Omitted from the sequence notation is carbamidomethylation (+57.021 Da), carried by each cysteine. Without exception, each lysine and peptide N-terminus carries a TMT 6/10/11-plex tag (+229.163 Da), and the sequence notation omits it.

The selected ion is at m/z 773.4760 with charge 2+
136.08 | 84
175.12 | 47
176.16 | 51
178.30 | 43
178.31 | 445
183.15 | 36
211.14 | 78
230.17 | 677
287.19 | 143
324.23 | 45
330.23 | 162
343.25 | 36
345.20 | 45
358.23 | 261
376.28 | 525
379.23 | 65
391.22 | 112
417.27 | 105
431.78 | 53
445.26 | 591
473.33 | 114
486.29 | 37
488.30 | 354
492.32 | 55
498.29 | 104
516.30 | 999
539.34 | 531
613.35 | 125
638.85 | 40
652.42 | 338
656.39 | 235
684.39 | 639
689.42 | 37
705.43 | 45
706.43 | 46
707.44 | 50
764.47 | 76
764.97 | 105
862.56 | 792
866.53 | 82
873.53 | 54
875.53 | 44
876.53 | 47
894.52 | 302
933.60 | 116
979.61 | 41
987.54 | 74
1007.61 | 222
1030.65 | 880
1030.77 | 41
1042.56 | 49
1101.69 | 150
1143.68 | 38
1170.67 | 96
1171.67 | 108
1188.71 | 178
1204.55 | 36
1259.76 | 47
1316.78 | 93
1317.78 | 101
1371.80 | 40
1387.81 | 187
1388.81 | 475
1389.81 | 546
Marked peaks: [(376.28, "y1"), (539.34, "y2"), (652.42, "y3"), (862.56, "y5"), (431.78, "y5++"), (933.60, "y6"), (1030.65, "y7"), (1101.69, "y8"), (1188.71, "y9"), (1259.76, "y10"), (287.19, "b1"), (358.23, "b2"), (445.26, "b3"), (516.30, "b4"), (613.35, "b5"), (684.39, "b6"), (894.52, "b8"), (1007.61, "b9"), (1170.67, "b10"), (498.29, "b4-H2O"), (330.23, "a2"), (417.27, "a3"), (488.30, "a4"), (656.39, "a6"), (866.53, "a8"), (979.61, "a9"), (764.47, "precursor-H2O++"), (183.15, "int(PL-CO)"), (211.14, "int(PL)"), (324.23, "int(PLL)"), (379.23, "int(PAPL)"), (492.32, "int(PAPLL)"), (136.08, "imm. Y"), (230.17, "intact tag"), (764.97, "precursor-H2O++ isotope"), (1171.67, "b10 isotope")]
What it could be:
- GASAPAPLLYK (confidence 99%)
Modified residues: only the fixed ones
Elemental formula: C67[13C]8H122N14[15N]2O18
Intensity explained: 76%
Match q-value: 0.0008
Neutral mass: 1544.937 Da

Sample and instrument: Sample source (organism): Arabidopsis thaliana. Sample conditions: strain: Col-4; material: seedlings; genotype: wild type; medium: half-strength Murashige and Skoog, 1% sucrose, agar; fraction: 5. Digestion enzyme: trypsin. Mass spectrometer: Orbitrap Fusion Lumos. Fragmentation method: HCD.